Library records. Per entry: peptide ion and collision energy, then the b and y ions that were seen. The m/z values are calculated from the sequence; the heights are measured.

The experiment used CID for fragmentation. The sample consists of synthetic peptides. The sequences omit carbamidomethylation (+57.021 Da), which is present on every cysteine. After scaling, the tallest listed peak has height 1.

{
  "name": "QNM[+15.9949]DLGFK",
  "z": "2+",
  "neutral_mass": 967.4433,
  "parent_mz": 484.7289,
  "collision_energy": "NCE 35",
  "peaks": [[147.113,0.08,"y1"],[243.109,0.03,"b2"],[290.160,0.01,"y5^2"],[294.181,0.15,"y2"],[351.203,1.00,"y3"],[363.678,0.09,"y6^2"],[390.144,0.02,"b3"],[420.700,0.03,"y7^2"],[464.287,0.48,"y4"],[505.171,0.11,"b4"],[579.314,0.28,"y5"],[618.255,0.02,"b5"],[675.277,0.01,"b6"],[726.349,0.15,"y6"],[822.345,0.03,"b7"],[840.392,0.03,"y7"]]
}

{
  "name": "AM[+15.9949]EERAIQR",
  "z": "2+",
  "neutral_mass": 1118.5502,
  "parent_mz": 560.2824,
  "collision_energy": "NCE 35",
  "peaks": [[175.119,0.19,"y1"],[219.080,0.03,"b2"],[244.153,0.01,"y4^2"],[303.178,0.09,"y2"],[317.137,0.01,"b5^2"],[322.204,0.46,"y5^2"],[348.122,0.03,"b3"],[386.725,1.00,"y6^2"],[409.197,0.01,"b7^2"],[416.262,0.03,"y3"],[451.246,0.12,"y7^2"],[477.165,0.05,"b4"],[487.299,0.17,"y4"],[524.764,0.13,"y8^2"],[633.266,0.05,"b5"],[643.400,0.06,"y5"],[704.303,0.02,"b6"],[772.442,0.03,"y6"],[817.387,0.14,"b7"],[901.485,0.02,"y7"],[945.446,0.34,"b8"],[1048.520,0.01,"y8"]]
}

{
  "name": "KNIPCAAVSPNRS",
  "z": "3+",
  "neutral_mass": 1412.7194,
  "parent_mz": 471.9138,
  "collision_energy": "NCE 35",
  "peaks": [[227.145,0.01,"b4^2"],[237.127,0.14,"y4^2"],[243.145,0.01,"b2"],[262.151,0.02,"y2"],[280.643,0.26,"y5^2"],[307.160,0.03,"b5^2"],[330.177,0.18,"y6^2"],[342.679,0.11,"b6^2"],[356.229,0.39,"b3"],[365.696,0.05,"y7^2"],[376.194,0.05,"y3"],[378.197,0.39,"b7^2"],[401.214,0.04,"y8^2"],[427.731,0.77,"b8^2"],[453.282,0.10,"b4"],[471.247,0.01,"b9^2"],[473.247,0.01,"y4"],[481.230,0.01,"y9^2"],[519.774,0.01,"b10^2"],[529.756,0.18,"y10^2"],[560.279,1.00,"y5"],[576.795,0.01,"b11^2"],[586.298,0.13,"y11^2"],[613.313,0.07,"b5"],[643.320,0.03,"y12^2"],[654.846,0.08,"b12^2"],[659.347,0.35,"y6"],[684.350,0.16,"b6"],[730.384,0.05,"y7"],[755.387,0.26,"b7"],[801.421,0.01,"y8"],[854.455,0.14,"b8"],[941.487,0.03,"b9"],[1058.505,0.01,"y10"]]
}

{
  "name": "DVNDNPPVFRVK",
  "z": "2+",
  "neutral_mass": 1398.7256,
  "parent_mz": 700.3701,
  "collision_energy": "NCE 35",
  "peaks": [[215.103,0.04,"b2"],[246.181,0.02,"y2"],[329.146,0.05,"b3"],[373.240,0.06,"y6^2"],[402.282,0.09,"y3"],[421.766,0.12,"y7^2"],[444.173,0.17,"b4"],[478.787,0.25,"y8^2"],[536.301,0.07,"y9^2"],[549.351,0.20,"y4"],[558.215,0.15,"b5"],[593.322,0.28,"y10^2"],[627.317,0.03,"b11^2"],[642.857,0.30,"y11^2"],[648.419,0.10,"y5"],[655.268,0.08,"b6"],[745.472,0.30,"y6"],[752.321,0.01,"b7"],[842.525,1.00,"y7"],[851.389,0.04,"b8"],[956.568,0.45,"y8"],[998.458,0.02,"b9"],[1071.595,0.05,"y9"],[1154.559,0.04,"b10"],[1185.637,0.02,"y10"],[1253.627,0.05,"b11"]]
}

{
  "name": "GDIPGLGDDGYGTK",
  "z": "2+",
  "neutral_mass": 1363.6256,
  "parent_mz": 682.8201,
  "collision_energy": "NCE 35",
  "peaks": [[248.160,0.01,"y2"],[286.140,0.01,"b3"],[305.182,0.01,"y3"],[383.193,0.01,"b4"],[406.675,0.01,"y8^2"],[440.214,0.01,"b5"],[463.217,0.01,"y9^2"],[468.245,0.01,"y4"],[491.727,0.01,"y10^2"],[525.267,0.01,"y5"],[540.254,1.00,"y11^2"],[553.298,0.04,"b6"],[596.796,0.07,"y12^2"],[610.320,0.01,"b7"],[640.294,0.01,"y6"],[725.346,0.01,"b8"],[755.321,0.02,"y7"],[812.342,0.11,"y8"],[840.373,0.01,"b9"],[897.395,0.01,"b10"],[925.426,0.01,"y9"],[982.448,0.03,"y10"],[1060.458,0.01,"b11"],[1079.500,0.13,"y11"],[1117.480,0.01,"b12"],[1192.584,0.01,"y12"],[1218.527,0.01,"b13"]]
}

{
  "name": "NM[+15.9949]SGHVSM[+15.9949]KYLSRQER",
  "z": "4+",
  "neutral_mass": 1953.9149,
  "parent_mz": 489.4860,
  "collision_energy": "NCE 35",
  "peaks": [[152.584,0.01,"y2^2"],[175.119,0.01,"y1"],[216.614,0.01,"y3^2"],[262.086,0.07,"b2"],[263.484,0.01,"y6^3"],[272.103,0.01,"b5^2"],[294.664,0.01,"y4^2"],[304.162,0.01,"y2"],[317.838,0.01,"y7^3"],[321.637,0.01,"b6^2"],[335.481,0.01,"b9^3"],[338.180,0.01,"y5^2"],[349.118,0.01,"b3"],[365.153,0.01,"b7^2"],[389.836,0.01,"b10^3"],[394.722,0.02,"y6^2"],[409.549,0.01,"y9^3"],[432.220,0.01,"y3"],[438.559,0.03,"y10^3"],[438.671,0.03,"b8^2"],[456.541,0.02,"b12^3"],[502.718,0.01,"b9^2"],[517.268,0.05,"y12^3"],[536.275,0.14,"y13^3"],[540.301,0.02,"y8^2"],[543.198,0.01,"b5"],[551.261,0.01,"b14^3"],[565.286,1.00,"y14^3"],[584.250,0.01,"b10^2"],[594.275,0.02,"b15^3"],[614.298,0.06,"y15^3"],[640.792,0.01,"b11^2"],[642.266,0.01,"b6"],[657.335,0.05,"y10^2"],[675.353,0.01,"y5"],[684.308,0.01,"b12^2"],[706.869,0.02,"y11^2"],[729.298,0.01,"b7"],[762.358,0.01,"b13^2"],[847.426,0.01,"y14^2"],[876.334,0.01,"b8"],[1004.429,0.01,"b9"]]
}

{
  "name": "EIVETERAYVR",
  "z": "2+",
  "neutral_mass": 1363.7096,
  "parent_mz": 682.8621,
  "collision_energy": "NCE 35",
  "peaks": [[243.134,0.10,"b2"],[274.187,0.05,"y2"],[332.698,0.28,"y5^2"],[342.202,0.05,"b3"],[397.219,0.03,"y6^2"],[429.222,0.01,"b7^2"],[437.251,0.12,"y3"],[447.743,0.66,"y7^2"],[471.245,0.04,"b4"],[508.288,0.29,"y4"],[512.265,0.08,"y8^2"],[561.799,0.18,"y9^2"],[572.293,0.03,"b5"],[618.341,1.00,"y10^2"],[664.389,0.46,"y5"],[701.335,0.01,"b6"],[793.432,0.02,"y6"],[857.436,0.09,"b7"],[894.479,0.04,"y7"],[928.473,0.06,"b8"],[1023.522,0.01,"y8"],[1091.537,0.14,"b9"],[1122.590,0.01,"y9"],[1190.605,0.46,"b10"]]
}

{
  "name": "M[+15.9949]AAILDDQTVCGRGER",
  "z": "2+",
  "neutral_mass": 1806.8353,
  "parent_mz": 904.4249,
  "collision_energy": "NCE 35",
  "peaks": [[290.117,0.04,"b3"],[304.162,0.01,"y2"],[361.183,0.05,"y3"],[403.201,0.04,"b4"],[467.730,0.01,"y8^2"],[516.285,0.04,"b5"],[517.284,0.02,"y4"],[531.759,0.81,"y9^2"],[574.306,0.03,"y5"],[589.273,1.00,"y10^2"],[631.312,0.08,"b6"],[646.786,0.06,"y11^2"],[703.328,0.10,"y12^2"],[724.337,0.01,"b13^2"],[734.336,0.73,"y6"],[746.339,0.15,"b7"],[759.870,0.05,"y13^2"],[795.389,0.14,"y14^2"],[817.369,0.04,"b15^2"],[830.907,0.08,"y15^2"],[833.405,0.02,"y7"],[874.398,0.34,"b8"],[934.452,0.02,"y8"],[975.445,0.02,"b9"],[1062.511,0.52,"y9"],[1074.514,0.02,"b10"],[1177.538,0.21,"y10"],[1234.544,0.02,"b11"],[1291.566,0.01,"b12"],[1292.565,0.01,"y11"],[1405.649,0.01,"y12"],[1447.667,0.03,"b13"],[1504.688,0.01,"b14"],[1518.733,0.01,"y13"],[1589.770,0.01,"y14"],[1633.731,0.06,"b15"],[1660.807,0.01,"y15"]]
}

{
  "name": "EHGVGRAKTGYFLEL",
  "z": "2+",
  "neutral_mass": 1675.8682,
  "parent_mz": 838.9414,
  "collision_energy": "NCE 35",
  "peaks": [[261.145,0.02,"y2"],[267.109,0.07,"b2"],[324.130,0.06,"b3"],[354.183,0.01,"b7^2"],[374.229,0.01,"y3"],[418.230,0.01,"b8^2"],[423.199,0.05,"b4"],[480.220,0.04,"b5"],[497.265,0.02,"b10^2"],[521.284,0.07,"y9^2"],[521.297,0.07,"y4"],[578.797,0.08,"b11^2"],[599.335,0.01,"y10^2"],[636.321,0.11,"b6"],[652.331,0.12,"b12^2"],[677.380,0.05,"y12^2"],[684.360,0.04,"y5"],[707.358,0.45,"b7"],[708.873,0.52,"b13^2"],[741.382,0.10,"y6"],[773.394,1.00,"b14^2"],[774.420,0.96,"y14^2"],[835.453,0.01,"b8"],[842.429,0.01,"y7"],[936.501,0.07,"b9"],[970.524,0.04,"y8"],[993.522,0.05,"b10"],[1041.562,0.06,"y9"],[1156.586,0.18,"b11"],[1197.663,0.02,"y10"],[1254.684,0.11,"y11"],[1303.654,0.06,"b12"],[1353.753,0.03,"y12"],[1410.774,0.12,"y13"],[1416.738,0.02,"b13"],[1547.833,0.01,"y14"]]
}

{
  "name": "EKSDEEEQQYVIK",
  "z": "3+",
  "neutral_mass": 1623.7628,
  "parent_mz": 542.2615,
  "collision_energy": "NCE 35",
  "peaks": [[173.092,0.01,"b3^2"],[180.136,0.01,"y3^2"],[230.606,0.01,"b4^2"],[258.145,0.05,"b2"],[260.197,0.53,"y2"],[261.668,0.10,"y4^2"],[325.697,0.06,"y5^2"],[345.177,0.01,"b3"],[359.265,0.30,"y3"],[359.648,0.30,"b6^2"],[389.727,0.43,"y6^2"],[424.169,0.17,"b7^2"],[454.248,0.24,"y7^2"],[460.204,0.03,"b4"],[488.199,0.32,"b8^2"],[518.769,0.27,"y8^2"],[522.329,0.63,"y4"],[552.228,0.10,"b9^2"],[583.290,0.02,"y9^2"],[589.246,0.06,"b5"],[633.760,0.16,"b10^2"],[640.804,0.01,"y10^2"],[650.387,0.80,"y5"],[683.294,0.61,"b11^2"],[684.320,0.23,"y11^2"],[718.289,0.19,"b6"],[739.836,1.00,"b12^2"],[748.367,0.01,"y12^2"],[778.446,0.71,"y6"],[847.332,0.16,"b7"],[907.488,0.13,"y7"],[975.390,0.03,"b8"],[1036.531,0.01,"y8"],[1103.449,0.01,"b9"],[1266.512,0.01,"b10"],[1365.580,0.01,"b11"],[1367.633,0.01,"y11"]]
}

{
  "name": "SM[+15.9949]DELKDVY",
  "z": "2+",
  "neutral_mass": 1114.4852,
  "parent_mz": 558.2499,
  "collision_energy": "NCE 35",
  "peaks": [[182.081,0.30,"y1"],[235.075,0.04,"b2"],[281.150,0.03,"y2"],[319.181,0.01,"y5^2"],[350.102,0.02,"b3"],[360.665,0.01,"b6^2"],[396.177,0.01,"y3"],[418.179,0.06,"b7^2"],[441.216,0.01,"y7^2"],[467.713,0.26,"b8^2"],[479.144,0.05,"b4"],[514.734,0.01,"y8^2"],[524.271,0.07,"y4"],[592.228,0.07,"b5"],[637.356,0.06,"y5"],[720.323,0.05,"b6"],[766.398,0.03,"y6"],[835.350,0.13,"b7"],[881.425,0.16,"y7"],[934.419,1.00,"b8"]]
}

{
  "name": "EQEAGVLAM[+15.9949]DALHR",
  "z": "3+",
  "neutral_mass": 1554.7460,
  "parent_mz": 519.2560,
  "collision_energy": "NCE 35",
  "peaks": [[156.593,0.01,"y2^2"],[175.119,0.01,"y1"],[213.135,0.01,"y3^2"],[248.653,0.01,"y4^2"],[258.108,0.01,"b2"],[306.167,0.01,"y5^2"],[312.178,0.01,"y2"],[379.684,0.02,"y6^2"],[387.151,0.01,"b3"],[415.203,0.10,"y7^2"],[425.262,0.01,"y3"],[458.188,0.01,"b4"],[471.745,0.27,"y8^2"],[496.299,0.02,"y4"],[521.279,0.01,"y9^2"],[549.790,1.00,"y10^2"],[585.308,0.51,"y11^2"],[611.326,0.01,"y5"],[614.278,0.01,"b6"],[649.830,0.98,"y12^2"],[691.324,0.01,"b13^2"],[713.859,0.01,"y13^2"],[727.362,0.01,"b7"],[758.361,0.01,"y6"],[798.399,0.01,"b8"],[829.398,0.01,"y7"],[942.483,0.01,"y8"],[945.435,0.01,"b9"],[1060.462,0.01,"b10"],[1131.499,0.01,"b11"]]
}